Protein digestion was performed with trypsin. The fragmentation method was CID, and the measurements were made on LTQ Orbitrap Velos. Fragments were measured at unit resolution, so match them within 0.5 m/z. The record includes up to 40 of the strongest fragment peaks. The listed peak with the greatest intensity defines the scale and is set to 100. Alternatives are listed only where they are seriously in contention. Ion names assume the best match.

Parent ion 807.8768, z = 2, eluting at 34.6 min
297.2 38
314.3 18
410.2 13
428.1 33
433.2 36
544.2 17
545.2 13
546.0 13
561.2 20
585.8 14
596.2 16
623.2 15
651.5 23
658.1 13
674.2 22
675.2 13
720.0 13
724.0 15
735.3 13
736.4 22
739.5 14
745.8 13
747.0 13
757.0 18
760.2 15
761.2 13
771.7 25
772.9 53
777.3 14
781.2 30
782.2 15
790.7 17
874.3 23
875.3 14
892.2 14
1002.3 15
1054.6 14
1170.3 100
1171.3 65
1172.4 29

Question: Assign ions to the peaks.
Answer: 433.2: y4, 561.2: y5, 674.2: y6, 874.3: y8, 1002.3: y9, 1170.3: y11, 585.8: y11++, 651.5: y12++, 314.3: b3, 544.2: y5-NH3, 428.1: b4-NH3, 596.2: b6-NH3, 875.3: y8 13C, 1171.3: y11 13C

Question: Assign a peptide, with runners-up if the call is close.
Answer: QGQMPAQAEIQGNDK, 0.99